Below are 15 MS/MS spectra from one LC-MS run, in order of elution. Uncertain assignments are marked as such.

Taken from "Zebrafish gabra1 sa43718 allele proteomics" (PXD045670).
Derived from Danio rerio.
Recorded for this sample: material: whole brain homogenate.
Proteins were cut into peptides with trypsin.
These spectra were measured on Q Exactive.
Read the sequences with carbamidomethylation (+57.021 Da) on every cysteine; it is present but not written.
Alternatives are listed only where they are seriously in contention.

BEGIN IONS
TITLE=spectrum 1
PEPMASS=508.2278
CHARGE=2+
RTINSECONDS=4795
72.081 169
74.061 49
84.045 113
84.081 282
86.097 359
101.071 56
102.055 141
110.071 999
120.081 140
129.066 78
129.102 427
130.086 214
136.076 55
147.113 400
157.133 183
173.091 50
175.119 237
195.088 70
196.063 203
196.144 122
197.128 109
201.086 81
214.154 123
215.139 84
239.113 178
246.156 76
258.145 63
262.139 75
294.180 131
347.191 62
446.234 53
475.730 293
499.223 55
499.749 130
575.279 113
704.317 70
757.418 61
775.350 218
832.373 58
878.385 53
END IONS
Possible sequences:
* HTWEDAEK [0.99]
Formula: C44H62N12O16; Calculated monoisotopic mass: 1014.4407 Da; Mass error: +0.4 ppm; Cleavages seen: 4 of 7; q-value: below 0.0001
Peak labels:
ion	m/z
y1	147.113
y3	347.191
y7	878.385
b2	239.113
y1-H2O	129.102
y1-NH3	130.086
y2-H2O	258.145
prec-H2O++	499.223
imm T	74.061
imm E-H2O	84.045
imm K-NH3	84.081
imm E	102.055
imm H	110.071

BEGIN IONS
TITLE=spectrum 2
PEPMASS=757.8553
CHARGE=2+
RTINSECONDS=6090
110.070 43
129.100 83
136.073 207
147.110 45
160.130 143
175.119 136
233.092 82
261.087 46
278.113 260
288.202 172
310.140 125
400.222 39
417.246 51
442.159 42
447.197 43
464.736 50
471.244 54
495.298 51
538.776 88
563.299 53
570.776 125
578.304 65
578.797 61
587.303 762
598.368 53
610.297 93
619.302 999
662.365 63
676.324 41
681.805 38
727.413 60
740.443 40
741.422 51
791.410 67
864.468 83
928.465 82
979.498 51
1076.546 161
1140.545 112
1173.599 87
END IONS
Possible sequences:
* YNPPDHEVVAM(ox)AR [0.99]
Formula: C65H99N19O21S; Calculated monoisotopic mass: 1513.6984 Da; Mass error: -1.5 ppm; Cleavages seen: 8 of 12; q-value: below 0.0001
Peak labels:
ion	m/z
y1	175.119
y5	563.299
y6	662.365
y7	791.410
y8	928.465
y8++	464.736
y10	1140.545
y10++	570.776
y11++	619.302
y12++	676.324
b2	278.113
y4-NH3	447.197
y6-CH4SO	598.368
y7-CH4SO	727.413
y8-CH4SO	864.468
y9-CH4SO	979.498
y10-CH4SO	1076.546
y10-CH4SO++	538.776
y11-CH4SO	1173.599
y11-CH4SO++	587.303
y11-H2O++	610.297
b2-NH3	261.087
internal PPD	310.140
imm H	110.070
imm Y	136.073

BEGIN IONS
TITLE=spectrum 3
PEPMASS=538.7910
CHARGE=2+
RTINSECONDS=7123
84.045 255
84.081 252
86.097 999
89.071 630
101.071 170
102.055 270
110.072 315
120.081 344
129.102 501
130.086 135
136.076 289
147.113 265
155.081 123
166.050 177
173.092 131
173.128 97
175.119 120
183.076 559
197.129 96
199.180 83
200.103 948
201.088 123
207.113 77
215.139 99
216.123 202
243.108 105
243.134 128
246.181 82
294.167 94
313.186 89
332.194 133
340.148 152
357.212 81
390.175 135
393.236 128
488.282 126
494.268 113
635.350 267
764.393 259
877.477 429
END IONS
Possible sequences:
* AQLEFNQVK [0.99]
Formula: C48H77N13O15; Calculated monoisotopic mass: 1075.5662 Da; Mass error: +1.1 ppm; Cleavages seen: 6 of 8; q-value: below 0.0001
Peak labels:
ion	m/z
y1	147.113
y2	246.181
y4	488.282
y5	635.350
y6	764.393
y7	877.477
b2	200.103
b3	313.186
y1-H2O	129.102
y1-NH3	130.086
y3-NH3	357.212
y8-H2O++	494.268
b2-NH3	183.076
internal LE-CO	215.139
internal NQ	243.108
internal LE	243.134
internal FNQ	390.175
imm E-H2O	84.045
imm K-NH3	84.081
imm L/I	86.097
imm Q	101.071
imm E	102.055
imm F	120.081

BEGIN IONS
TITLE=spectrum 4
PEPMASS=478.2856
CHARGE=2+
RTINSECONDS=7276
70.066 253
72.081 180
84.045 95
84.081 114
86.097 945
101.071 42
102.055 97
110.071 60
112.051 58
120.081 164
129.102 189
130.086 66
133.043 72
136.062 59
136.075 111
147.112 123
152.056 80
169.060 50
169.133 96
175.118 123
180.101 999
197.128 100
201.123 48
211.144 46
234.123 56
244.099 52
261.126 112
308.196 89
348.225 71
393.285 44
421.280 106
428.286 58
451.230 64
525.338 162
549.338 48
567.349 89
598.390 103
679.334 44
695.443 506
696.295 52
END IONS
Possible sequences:
* LM(ox)PPLIQK [0.90]
Formula: C44H78N10O11S; Calculated monoisotopic mass: 954.5572 Da; Mass error: -0.6 ppm; Cleavages seen: 3 of 7; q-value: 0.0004
Peak labels:
ion	m/z
y1	147.112
y5	598.390
y6	695.443
y6++	348.225
b2	261.126
y1-H2O	129.102
y1-NH3	130.086
b2-CH4SO	197.128
internal PPL	308.196
internal PPLI	421.280
internal PPLIQ	549.338
imm P	70.066
imm Q-NH3	84.045
imm K-NH3	84.081
imm L/I	86.097
imm Q	101.071

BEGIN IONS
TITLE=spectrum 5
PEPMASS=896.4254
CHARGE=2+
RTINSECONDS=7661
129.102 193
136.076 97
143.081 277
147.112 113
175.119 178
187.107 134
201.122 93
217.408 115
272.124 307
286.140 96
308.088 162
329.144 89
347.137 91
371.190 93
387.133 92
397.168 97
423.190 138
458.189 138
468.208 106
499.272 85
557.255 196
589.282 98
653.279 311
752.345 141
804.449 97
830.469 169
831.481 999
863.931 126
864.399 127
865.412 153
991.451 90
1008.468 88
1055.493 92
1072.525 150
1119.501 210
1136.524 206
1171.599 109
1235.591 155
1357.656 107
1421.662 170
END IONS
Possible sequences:
* AAEVDAVQQQVTEM(ox)EK [0.99]
Formula: C73H122N20O30S; Calculated monoisotopic mass: 1790.8356 Da; Mass error: +0.3 ppm; Cleavages seen: 10 of 15; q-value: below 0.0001; From protein: GRIP1-associated protein 1 (gripap1, B0UYE9); Location: 588-603
Peak labels:
ion	m/z
y1	147.112
y3	423.190
y5	653.279
y6	752.345
y8	1008.468
y9	1136.524
y10	1235.591
y12	1421.662
b2	143.081
b3	272.124
b4	371.190
b6	557.255
y1-H2O	129.102
y5-CH4SO	589.282
y9-CH4SO	1072.525
y9-NH3	1119.501
y10-CH4SO	1171.599
y12-CH4SO	1357.656
b5-H2O	468.208
internal VT	201.122
internal VDA	286.140

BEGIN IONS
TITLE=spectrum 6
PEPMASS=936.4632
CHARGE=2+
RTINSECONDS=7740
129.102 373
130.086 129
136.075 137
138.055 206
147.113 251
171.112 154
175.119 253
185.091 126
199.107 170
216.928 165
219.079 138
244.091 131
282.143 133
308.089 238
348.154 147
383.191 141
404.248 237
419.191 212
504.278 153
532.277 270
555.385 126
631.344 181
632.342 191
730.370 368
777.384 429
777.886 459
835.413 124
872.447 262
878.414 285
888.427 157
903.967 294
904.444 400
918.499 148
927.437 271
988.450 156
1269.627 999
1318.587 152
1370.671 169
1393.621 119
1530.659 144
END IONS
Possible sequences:
* TTPTTTPALEEPEVNGSK [0.90]
Formula: C79H130N20O32; Calculated monoisotopic mass: 1870.9160 Da; Mass error: -2.2 ppm; Cleavages seen: 7 of 17; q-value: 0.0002; From protein: Kinectin 1 (ktn1, E7F049); Location: 156-173
Peak labels:
ion	m/z
y1	147.113
y5	504.278
y7	730.370
y9	988.450
y12	1269.627
y13	1370.671
y16++	835.413
y1-H2O	129.102
y1-NH3	130.086
y15-H2O++	777.886
b2-H2O	185.091
b3-H2O	282.143
b4-H2O	383.191

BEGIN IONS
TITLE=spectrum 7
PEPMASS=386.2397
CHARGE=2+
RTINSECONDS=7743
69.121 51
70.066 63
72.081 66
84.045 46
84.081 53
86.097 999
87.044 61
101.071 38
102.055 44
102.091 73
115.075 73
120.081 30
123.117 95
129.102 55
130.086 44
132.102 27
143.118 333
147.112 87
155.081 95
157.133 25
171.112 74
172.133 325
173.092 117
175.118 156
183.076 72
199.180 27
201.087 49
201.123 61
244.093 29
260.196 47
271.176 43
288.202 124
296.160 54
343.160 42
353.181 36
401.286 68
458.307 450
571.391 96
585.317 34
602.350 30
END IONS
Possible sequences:
* EALGLIR [0.98]
Formula: C34H62N10O10; Calculated monoisotopic mass: 770.4650 Da; Mass error: -0.2 ppm; Cleavages seen: 5 of 6; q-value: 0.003
Peak labels:
ion	m/z
y1	175.118
y2	288.202
y3	401.286
y4	458.307
y5	571.391
b2	201.087
y2-NH3	271.176
b2-H2O	183.076
b3-H2O	296.160
b4-H2O	353.181
a1	102.055
a2	173.092
internal LG-CO	143.118
internal LG	171.112
imm E-H2O	84.045
imm L/I	86.097

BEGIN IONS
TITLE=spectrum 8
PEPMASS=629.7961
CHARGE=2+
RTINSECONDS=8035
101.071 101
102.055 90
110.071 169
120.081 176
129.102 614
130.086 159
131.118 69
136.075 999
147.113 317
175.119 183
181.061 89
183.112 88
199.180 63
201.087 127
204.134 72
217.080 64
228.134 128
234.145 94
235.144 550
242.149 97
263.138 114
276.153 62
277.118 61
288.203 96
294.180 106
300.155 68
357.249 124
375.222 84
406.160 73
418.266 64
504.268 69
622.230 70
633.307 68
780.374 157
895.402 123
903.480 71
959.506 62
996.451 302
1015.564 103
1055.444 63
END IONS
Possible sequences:
* VYTDFEEVEK [0.99]
Formula: C57H83N11O21; Calculated monoisotopic mass: 1257.5765 Da; Mass error: +0.9 ppm; Cleavages seen: 8 of 9; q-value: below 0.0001; From protein: Tyrosine--tRNA ligase, cytoplasmic (yars1, Q6TGS6); Location: 288-297
Peak labels:
ion	m/z
y1	147.113
y2	276.153
y3	375.222
y4	504.268
y5	633.307
y6	780.374
y7	895.402
y8	996.451
b2	263.138
y1-H2O	129.102
y1-NH3	130.086
a2	235.144
internal TD	217.080
internal FE	277.118
internal FEE	406.160
imm E	102.055
imm F	120.081
imm Y	136.075

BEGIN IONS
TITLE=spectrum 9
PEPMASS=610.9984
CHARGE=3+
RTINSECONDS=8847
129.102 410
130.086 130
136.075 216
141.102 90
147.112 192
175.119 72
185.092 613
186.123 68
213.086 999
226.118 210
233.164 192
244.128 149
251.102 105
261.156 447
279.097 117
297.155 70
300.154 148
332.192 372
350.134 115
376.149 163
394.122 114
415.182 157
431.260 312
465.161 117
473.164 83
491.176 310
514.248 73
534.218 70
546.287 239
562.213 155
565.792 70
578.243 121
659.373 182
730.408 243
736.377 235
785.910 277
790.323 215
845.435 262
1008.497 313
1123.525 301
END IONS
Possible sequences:
* IFVGGLNPETTEERIR [0.90]
Formula: C80H131N23O26; Calculated monoisotopic mass: 1829.9636 Da; Mass error: +5.4 ppm; Cleavages seen: 4 of 15; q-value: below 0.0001; From protein: Heterogeneous nuclear ribonucleoprotein A/B (hnrnpaba, Q6NYU8); Location: 155-170
Peak labels:
ion	m/z
y1	175.119
y9++	565.792
y13++	736.377
y14++	785.910
b2	261.156
a2	233.164

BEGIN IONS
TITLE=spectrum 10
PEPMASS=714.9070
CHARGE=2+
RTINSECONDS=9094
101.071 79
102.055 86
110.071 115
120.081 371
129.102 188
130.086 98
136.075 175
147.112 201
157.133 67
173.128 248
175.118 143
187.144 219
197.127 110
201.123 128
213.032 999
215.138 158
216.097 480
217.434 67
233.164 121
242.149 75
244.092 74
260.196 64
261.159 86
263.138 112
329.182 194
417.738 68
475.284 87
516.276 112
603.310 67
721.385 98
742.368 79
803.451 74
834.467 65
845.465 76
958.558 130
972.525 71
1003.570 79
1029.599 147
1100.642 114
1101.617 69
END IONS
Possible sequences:
* TNLAALEQIQTVK [0.99]
Formula: C62H109N17O21; Calculated monoisotopic mass: 1427.7984 Da; Mass error: +0.7 ppm; Cleavages seen: 7 of 12; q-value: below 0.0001; From protein: GRIP1-associated protein 1 (gripap1, B0UYE9); Location: 366-378
Peak labels:
ion	m/z
y1	147.112
y4	475.284
y7	845.465
y8	958.558
y9	1029.599
y10	1100.642
b2	216.097
b3	329.182
y1-H2O	129.102
y1-NH3	130.086
imm Q	101.071
imm E	102.055

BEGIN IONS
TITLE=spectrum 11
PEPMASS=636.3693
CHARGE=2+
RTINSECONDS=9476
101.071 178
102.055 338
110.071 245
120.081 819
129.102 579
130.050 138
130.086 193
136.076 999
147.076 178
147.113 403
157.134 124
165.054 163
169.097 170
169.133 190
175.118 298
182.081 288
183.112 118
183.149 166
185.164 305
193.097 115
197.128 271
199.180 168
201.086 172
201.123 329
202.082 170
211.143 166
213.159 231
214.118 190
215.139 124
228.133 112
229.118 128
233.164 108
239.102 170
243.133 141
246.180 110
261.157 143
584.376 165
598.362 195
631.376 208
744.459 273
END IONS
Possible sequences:
* VNSNLLSALNVK [0.90]
Formula: C55H98N16O18; Calculated monoisotopic mass: 1270.7245 Da; Mass error: -0.4 ppm; Cleavages seen: 5 of 11; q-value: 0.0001; From protein: Titin isoform X1 (ttn.1, A0AC58GHJ4); Location: 9230-9241
Peak labels:
ion	m/z
y1	147.113
y2	246.180
y6	631.376
y7	744.459
b2	214.118
y1-H2O	129.102
y1-NH3	130.086

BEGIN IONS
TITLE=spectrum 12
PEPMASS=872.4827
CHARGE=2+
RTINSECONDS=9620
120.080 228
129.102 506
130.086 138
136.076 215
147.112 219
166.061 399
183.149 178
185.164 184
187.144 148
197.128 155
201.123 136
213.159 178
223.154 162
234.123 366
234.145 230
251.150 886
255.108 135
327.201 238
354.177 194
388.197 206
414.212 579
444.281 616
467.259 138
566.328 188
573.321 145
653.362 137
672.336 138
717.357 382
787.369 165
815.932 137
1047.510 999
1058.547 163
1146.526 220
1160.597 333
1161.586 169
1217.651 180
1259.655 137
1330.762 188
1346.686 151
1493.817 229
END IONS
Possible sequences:
* IHYLDTTTLIEPISK [0.99]
Formula: C80H130N18O25; Calculated monoisotopic mass: 1742.9455 Da; Mass error: +3.1 ppm; Cleavages seen: 9 of 14; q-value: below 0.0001; From protein: Adapter molecule crk (crk, Q6DEM2); Location: 99-113
Peak labels:
ion	m/z
y1	147.112
y2	234.145
y4	444.281
y5	573.321
y11	1217.651
y13	1493.817
y14++	815.932
b2	251.150
b3	414.212
b9	1058.547
y1-H2O	129.102
y1-NH3	130.086
a2	223.154
imm Y	136.076
Likely also present: VLNASVIPEGQFIDNK/2 at m/z 872.47, with b2 213.159, b3 327.201, y9 1047.510, y10 1160.597, y11 1259.655, y12 1346.686

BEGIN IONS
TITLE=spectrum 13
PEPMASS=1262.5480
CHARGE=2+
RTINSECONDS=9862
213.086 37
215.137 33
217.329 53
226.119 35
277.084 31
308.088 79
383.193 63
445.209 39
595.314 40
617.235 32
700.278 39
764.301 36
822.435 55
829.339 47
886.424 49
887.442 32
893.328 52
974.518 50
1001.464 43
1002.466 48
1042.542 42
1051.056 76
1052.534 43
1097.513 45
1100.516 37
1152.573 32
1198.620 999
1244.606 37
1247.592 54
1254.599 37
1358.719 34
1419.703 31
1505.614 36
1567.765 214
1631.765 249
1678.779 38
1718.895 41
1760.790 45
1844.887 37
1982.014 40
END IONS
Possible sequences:
* M(ox)EDGPAFEPEGTFVDYQTTM(ox)VK [0.90]
Formula: C110H162N24O40S2; Calculated monoisotopic mass: 2523.0822 Da; Mass error: -0.3 ppm; Cleavages seen: 9 of 21; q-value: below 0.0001; From protein: Talin-1 isoform X1 (tln1, A0A8M2B1K5); Location: 1855-1876
Peak labels:
ion	m/z
y5	595.314
y7	886.424
y8	1001.464
y9	1100.516
y10	1247.592
y14	1631.765
y15	1760.790
b2	277.084
b6	617.235
b7	764.301
b8	893.328
y7-CH4SO	822.435
y14-CH4SO	1567.765
b2-CH4SO	213.086
b14-H2O	1505.614
internal GPA	226.119
internal PAFE	445.209
y8 13C	1002.466

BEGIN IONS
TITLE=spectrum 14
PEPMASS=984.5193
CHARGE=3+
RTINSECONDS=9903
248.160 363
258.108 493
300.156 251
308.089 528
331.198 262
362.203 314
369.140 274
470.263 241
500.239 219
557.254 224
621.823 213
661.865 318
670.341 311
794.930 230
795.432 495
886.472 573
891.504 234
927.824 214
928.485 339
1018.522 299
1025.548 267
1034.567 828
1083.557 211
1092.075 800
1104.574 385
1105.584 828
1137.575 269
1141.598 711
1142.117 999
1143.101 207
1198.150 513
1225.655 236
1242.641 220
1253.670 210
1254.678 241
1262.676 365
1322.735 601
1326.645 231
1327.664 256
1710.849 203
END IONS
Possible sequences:
* VAEQELVDASERVGLLHSQNTSLINTK [0.45]
* VAEQELVDASERVGLLHSQNTSLLNTK [0.45]
These differ only by I and L, which have the same mass.
Peak labels for the leading candidate:
ion	m/z
y2	248.160
y3	362.203
y10	1105.584
y11	1242.641
y11++	621.823
y19++	1034.567
y20++	1092.075
y21++	1141.598
y22++	1198.150
y23++	1262.676
b3	300.156
b5	557.254
b6	670.341
y19-H2O++	1025.548
y20-NH3++	1083.557
y23-H2O++	1253.670
internal EQ	258.108
internal QELV	470.263
internal EQEL	500.239

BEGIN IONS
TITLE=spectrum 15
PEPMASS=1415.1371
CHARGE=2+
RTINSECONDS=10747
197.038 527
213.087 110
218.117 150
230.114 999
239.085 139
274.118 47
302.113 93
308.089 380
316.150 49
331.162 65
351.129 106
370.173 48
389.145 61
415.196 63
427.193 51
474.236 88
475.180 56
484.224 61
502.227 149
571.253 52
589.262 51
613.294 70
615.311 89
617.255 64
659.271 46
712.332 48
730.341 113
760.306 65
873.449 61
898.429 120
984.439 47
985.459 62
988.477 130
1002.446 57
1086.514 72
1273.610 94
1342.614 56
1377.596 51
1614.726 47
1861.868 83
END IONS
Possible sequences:
* DWLSSGHMYGLSFLEENYSHQNSK [0.60]
Peak labels:
ion	m/z
y5	613.294
b2	302.113
b3	415.196
b4	502.227
b5	589.262
y3-NH3	331.162
b4-H2O	484.224
b5-H2O	571.253
a2	274.118
a4	474.236